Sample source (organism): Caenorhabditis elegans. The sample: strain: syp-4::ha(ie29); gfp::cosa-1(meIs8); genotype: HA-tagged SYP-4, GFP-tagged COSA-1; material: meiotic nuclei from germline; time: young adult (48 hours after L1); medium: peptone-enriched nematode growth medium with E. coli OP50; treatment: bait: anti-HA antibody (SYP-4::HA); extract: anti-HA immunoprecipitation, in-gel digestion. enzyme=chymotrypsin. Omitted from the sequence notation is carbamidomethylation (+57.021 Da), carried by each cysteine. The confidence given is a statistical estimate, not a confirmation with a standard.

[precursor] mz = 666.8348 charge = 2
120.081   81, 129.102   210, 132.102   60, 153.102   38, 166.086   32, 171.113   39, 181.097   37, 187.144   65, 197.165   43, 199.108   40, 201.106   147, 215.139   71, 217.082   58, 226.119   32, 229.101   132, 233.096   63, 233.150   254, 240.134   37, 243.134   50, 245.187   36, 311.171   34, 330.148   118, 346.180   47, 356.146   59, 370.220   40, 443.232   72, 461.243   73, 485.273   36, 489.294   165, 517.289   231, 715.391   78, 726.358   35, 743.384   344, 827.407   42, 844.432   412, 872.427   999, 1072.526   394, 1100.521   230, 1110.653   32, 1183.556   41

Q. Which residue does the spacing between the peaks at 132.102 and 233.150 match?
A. A residue mass of 101.048, that of threonine (T), matches the observed gap of 101.048.

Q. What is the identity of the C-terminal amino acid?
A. L/I, leucine or isoleucine.

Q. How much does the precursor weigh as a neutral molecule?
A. Neutral mass: 1331.655 Da; formula: (m/z − 1.00728) × 2.

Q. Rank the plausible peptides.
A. RVNFPEEPMTL
Reliability: very strong

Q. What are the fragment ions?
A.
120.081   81 imm F, 129.102   210 unknown, 132.102   60 y1, 153.102   38 unknown, 166.086   32 unknown, 171.113   39 unknown, 181.097   37 unknown, 187.144   65 unknown, 197.165   43 unknown, 199.108   40 unknown, 201.106   147 PM-28 internal, 215.139   71 y2-18, 217.082   58 unknown, 226.119   32 unknown, 229.101   132 PM internal, 233.096   63 MT internal, 233.150   254 y2, 240.134   37 unknown, 243.134   50 unknown, 245.187   36 unknown, 311.171   34 unknown, 330.148   118 PMT internal, 346.180   47 y3-18, 356.146   59 PEE internal, 370.220   40 b3, 443.232   72 y4-18, 461.243   73 y4, 485.273   36 unknown, 489.294   165 a4, 517.289   231 b4, 715.391   78 a6, 726.358   35 b6-17, 743.384   344 b6, 827.407   42 unknown, 844.432   412 a7, 872.427   999 b7, 1072.526   394 a9, 1100.521   230 b9, 1110.653   32 unknown, 1183.556   41 b10-18

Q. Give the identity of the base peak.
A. That's b7 at m/z 872.427, in other words the first 7 residues (RVNFPEE), charge 1+.

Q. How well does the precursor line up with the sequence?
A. A theoretical m/z of 666.8345 puts the error at +0.5 ppm.